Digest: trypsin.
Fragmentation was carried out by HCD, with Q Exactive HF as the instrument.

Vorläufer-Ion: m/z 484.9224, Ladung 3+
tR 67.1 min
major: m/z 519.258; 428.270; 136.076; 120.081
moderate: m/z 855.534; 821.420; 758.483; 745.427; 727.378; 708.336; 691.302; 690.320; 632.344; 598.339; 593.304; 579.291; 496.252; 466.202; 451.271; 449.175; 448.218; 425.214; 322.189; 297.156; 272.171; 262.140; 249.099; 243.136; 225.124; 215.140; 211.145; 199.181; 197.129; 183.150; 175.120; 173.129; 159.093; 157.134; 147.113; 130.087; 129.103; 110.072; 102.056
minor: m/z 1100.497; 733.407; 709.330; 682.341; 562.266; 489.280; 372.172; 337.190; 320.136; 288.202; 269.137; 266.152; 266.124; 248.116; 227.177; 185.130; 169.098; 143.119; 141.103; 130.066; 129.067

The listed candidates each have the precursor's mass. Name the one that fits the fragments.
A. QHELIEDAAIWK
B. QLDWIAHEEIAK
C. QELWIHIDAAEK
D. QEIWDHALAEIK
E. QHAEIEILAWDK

Chosen: E (QHAEIEILAWDK). The matched b and y ions number 2 for A, 2 for B, 2 for C, 2 for D and 11 for E.

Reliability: 0.99
Peak annotations:
m/z 147.113: y1
m/z 262.140: y2
m/z 448.218: y3
m/z 519.258: y4
m/z 632.344: y5
m/z 745.427: y6
m/z 266.124: b2
m/z 466.202: b4
m/z 579.291: b5
m/z 708.336: b6
m/z 821.420: b7
m/z 129.103: y1-H2O
m/z 130.087: y1-NH3
m/z 248.116: b2-H2O
m/z 249.099: b2-NH3
m/z 320.136: b3-NH3
m/z 449.175: b4-NH3
m/z 562.266: b5-NH3
m/z 690.320: b6-H2O
m/z 691.302: b6-NH3
m/z 102.056: Imm-E
m/z 110.072: Imm-H
m/z 159.093: Imm-W